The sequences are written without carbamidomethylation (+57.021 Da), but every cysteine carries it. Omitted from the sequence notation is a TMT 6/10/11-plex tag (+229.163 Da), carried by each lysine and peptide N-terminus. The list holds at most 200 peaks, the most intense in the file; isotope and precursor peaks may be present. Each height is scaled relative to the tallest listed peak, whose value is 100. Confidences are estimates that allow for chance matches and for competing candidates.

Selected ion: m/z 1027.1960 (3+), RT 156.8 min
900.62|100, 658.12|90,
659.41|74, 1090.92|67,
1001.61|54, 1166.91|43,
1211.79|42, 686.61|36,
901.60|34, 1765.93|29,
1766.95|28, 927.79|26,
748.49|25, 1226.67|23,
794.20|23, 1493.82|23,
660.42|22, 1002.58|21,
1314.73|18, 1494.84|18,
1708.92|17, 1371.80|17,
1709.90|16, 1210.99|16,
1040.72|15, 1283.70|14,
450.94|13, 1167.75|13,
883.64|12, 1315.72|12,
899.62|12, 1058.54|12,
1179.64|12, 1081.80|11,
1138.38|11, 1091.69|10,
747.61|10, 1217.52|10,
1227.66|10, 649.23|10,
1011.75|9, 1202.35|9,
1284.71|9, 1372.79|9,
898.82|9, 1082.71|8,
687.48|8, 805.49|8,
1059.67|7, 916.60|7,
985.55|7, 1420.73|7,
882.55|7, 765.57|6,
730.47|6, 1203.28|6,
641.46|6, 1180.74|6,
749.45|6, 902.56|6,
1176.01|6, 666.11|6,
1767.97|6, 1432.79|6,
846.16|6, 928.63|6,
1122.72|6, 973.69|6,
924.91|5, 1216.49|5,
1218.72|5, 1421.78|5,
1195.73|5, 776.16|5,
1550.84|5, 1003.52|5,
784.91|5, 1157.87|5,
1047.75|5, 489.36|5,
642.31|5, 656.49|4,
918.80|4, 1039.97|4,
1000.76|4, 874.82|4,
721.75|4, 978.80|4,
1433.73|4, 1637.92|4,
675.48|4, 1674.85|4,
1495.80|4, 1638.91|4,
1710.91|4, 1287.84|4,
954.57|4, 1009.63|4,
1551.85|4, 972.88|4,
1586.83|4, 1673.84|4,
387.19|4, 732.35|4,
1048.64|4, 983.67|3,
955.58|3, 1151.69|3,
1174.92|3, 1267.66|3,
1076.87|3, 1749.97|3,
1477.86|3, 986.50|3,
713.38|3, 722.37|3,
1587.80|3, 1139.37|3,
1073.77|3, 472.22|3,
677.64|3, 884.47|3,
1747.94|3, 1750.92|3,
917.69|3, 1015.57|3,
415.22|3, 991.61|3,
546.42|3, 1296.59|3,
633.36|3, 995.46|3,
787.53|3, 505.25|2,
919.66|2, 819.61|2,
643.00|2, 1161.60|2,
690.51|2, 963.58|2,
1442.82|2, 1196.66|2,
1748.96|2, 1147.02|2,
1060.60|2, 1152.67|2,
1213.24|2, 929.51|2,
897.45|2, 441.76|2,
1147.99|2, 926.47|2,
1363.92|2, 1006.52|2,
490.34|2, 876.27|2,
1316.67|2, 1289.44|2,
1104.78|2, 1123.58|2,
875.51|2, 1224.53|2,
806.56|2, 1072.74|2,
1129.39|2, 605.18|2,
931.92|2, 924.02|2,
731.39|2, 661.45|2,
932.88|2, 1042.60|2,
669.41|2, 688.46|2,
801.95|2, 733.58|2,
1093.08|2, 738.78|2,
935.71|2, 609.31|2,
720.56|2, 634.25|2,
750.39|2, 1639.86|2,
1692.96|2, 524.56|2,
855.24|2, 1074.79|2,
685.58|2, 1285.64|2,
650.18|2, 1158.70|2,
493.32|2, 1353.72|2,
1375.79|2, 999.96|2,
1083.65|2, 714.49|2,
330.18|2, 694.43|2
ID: no peptide assigned
Neutral mass: 3078.566 Da

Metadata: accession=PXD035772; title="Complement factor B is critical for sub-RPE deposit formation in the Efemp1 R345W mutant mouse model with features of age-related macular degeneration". Organism: Mus musculus. Proteolysis: trypsin. Measured on Orbitrap Fusion Lumos (CID). Low-resolution MS/MS; allow 0.5 m/z on fragment masses.